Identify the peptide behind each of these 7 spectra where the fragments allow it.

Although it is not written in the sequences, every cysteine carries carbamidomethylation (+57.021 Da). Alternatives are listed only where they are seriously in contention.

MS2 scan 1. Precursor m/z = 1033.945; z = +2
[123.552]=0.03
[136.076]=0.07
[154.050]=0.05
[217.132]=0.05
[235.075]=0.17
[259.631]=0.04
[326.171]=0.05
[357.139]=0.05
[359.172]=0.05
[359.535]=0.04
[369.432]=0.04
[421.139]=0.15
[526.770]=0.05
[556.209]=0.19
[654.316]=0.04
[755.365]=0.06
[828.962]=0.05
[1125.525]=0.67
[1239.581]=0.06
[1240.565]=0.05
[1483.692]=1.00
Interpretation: unidentified

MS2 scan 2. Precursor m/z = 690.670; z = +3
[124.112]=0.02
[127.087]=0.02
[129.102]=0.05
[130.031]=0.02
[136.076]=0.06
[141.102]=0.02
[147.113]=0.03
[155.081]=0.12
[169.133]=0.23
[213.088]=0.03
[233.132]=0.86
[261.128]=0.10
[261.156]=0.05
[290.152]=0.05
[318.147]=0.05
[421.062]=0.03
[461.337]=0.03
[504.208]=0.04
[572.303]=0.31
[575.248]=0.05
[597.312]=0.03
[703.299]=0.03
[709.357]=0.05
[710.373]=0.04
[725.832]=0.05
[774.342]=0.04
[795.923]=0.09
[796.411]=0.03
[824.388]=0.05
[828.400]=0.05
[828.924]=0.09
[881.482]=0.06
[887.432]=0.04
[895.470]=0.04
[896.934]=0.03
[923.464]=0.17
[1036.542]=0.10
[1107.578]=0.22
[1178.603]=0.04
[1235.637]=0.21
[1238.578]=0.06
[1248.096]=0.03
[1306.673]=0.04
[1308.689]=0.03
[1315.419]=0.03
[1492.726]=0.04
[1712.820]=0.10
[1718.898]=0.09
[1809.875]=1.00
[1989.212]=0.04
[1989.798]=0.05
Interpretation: M(+15.99)LPGYGEAGAALVDHPDVNK - fairly high, 95%
Chemical formula: C90H140N24O30S
Ions assigned: 147.11 y1, 261.16 y2, 572.30 y5, 709.36 y6, 824.39 y7, 923.46 y8, 1036.54 y9, 1107.58 y10, 1178.60 y11, 1235.64 y12, 1306.67 y13, 1492.73 y15, 828.40 y16(2+), 1712.82 y17, 261.13 b2, 1809.88 b18, 129.10 y1-H2O, 896.93 y18-NH3(2+), 233.13 a2, 127.09 int. PG-CO, 155.08 int. PG, 213.09 int. PD, 318.15 int. PGY, 504.21 int. PGYGE, 575.25 int. PGYGEA, 136.08 immonium Y

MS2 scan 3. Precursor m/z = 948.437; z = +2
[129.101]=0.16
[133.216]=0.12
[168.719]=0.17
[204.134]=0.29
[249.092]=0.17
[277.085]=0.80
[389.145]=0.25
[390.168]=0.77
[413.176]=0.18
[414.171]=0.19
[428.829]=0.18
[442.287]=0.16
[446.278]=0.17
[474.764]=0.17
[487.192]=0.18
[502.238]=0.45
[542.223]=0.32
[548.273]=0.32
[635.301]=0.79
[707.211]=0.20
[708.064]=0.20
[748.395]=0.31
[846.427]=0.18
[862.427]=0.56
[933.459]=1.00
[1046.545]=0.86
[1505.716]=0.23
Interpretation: M(+15.99)ELDSEQLANLSTENGK at M+1 - high, 99%
Chemical formula: C76H127N21O33S
Ions assigned: 204.13 y2, 548.27 y5, 635.30 y6, 748.40 y7, 862.43 y8, 933.46 y9, 1046.55 y10, 1505.72 y14, 277.09 b2, 390.17 b3, 129.10 y1-H2O, 487.19 b4-H2O, 249.09 a2

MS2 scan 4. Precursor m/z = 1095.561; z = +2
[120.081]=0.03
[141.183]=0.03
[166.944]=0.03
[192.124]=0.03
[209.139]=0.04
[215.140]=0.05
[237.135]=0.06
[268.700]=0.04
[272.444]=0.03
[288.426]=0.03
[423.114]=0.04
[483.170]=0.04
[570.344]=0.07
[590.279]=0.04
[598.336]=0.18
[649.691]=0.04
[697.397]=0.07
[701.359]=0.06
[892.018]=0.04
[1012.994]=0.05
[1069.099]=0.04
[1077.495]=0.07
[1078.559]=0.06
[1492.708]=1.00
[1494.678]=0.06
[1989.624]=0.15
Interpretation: TLFVHVPAMDIYTPQETAR at M+1 - fairly high, 90%
Chemical formula: C99H153N25O29S
Ions assigned: 701.36 y6, 1078.56 y9, 1492.71 y13, 215.14 b2, 598.34 b5, 697.40 b6, 570.34 a5, 209.14 int. VH-CO, 237.14 int. VH, 120.08 immonium F

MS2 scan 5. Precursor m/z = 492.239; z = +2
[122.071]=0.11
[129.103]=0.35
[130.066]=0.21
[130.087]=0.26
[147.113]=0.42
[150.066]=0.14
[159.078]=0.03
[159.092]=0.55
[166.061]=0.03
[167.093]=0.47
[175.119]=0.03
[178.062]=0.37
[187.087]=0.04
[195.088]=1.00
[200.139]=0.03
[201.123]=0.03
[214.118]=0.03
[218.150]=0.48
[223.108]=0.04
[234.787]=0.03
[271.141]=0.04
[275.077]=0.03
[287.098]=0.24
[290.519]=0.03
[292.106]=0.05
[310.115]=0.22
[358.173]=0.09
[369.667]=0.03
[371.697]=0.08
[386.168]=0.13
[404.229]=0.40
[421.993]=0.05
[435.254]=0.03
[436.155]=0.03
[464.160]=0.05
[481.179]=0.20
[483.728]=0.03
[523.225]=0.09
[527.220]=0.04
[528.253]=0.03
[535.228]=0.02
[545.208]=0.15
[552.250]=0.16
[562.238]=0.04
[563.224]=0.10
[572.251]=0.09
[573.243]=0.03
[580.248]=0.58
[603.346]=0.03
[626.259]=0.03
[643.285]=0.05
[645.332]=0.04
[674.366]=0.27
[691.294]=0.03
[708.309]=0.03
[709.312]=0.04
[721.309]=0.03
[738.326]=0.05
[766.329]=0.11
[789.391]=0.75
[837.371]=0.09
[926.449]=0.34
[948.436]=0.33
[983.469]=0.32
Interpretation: GHDGNVWAK - high, 99%
Chemical formula: C43H62N14O13
Ions assigned: 147.11 y1, 218.15 y2, 404.23 y3, 674.37 y6, 789.39 y7, 926.45 y8, 195.09 b2, 310.12 b3, 481.18 b5, 580.25 b6, 766.33 b7, 837.37 b8, 129.10 y1-H2O, 130.09 y1-NH3, 200.14 y2-H2O, 201.12 y2-NH3, 292.11 b3-H2O, 562.24 b6-H2O, 563.22 b6-NH3, 167.09 a2, 552.25 a6, 483.73 p-NH3(2+), 983.47 p, 214.12 int. NV, 271.14 int. GNV, 287.10 int. DGN, 386.17 int. DGNV, 159.09 immonium W

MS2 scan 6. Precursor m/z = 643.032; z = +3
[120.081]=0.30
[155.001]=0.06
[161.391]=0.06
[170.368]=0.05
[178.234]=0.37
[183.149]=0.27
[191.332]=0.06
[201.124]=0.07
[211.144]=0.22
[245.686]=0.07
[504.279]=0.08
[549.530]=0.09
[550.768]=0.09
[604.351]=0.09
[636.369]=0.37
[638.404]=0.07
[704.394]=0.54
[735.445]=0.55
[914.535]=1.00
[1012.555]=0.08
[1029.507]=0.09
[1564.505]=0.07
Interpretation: KAEPPLVFEPITVESLR at M+2 - fairly high, 90%
Chemical formula: C89H145N21O26
Ions assigned: 504.28 y4, 704.39 y6, 914.54 y8, 636.37 b6, 735.45 b7, 183.15 int. PL-CO, 201.12 int. TV, 211.14 int. PL, 120.08 immonium F

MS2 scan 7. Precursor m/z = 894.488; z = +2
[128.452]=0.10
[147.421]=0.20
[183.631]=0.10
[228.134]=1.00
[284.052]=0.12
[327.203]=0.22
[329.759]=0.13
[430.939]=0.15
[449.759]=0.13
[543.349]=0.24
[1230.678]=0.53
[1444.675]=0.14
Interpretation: VQVETPALYDQPVLSK at M+1 - fairly high, 90%
Chemical formula: C81H131N19O26
Ions assigned: 543.35 y5, 1230.68 y11, 228.13 b2, 327.20 b3

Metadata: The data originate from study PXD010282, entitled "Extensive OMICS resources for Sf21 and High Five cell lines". The study's record names Spodoptera frugiperda and Trichoplusia ni. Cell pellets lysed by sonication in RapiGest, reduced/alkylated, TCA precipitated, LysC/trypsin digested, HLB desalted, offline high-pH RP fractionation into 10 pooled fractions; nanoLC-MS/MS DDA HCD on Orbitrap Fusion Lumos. Enzyme: trypsin. Processing: isotope clusters collapsed and converted to charge 1; other peaks left as measured.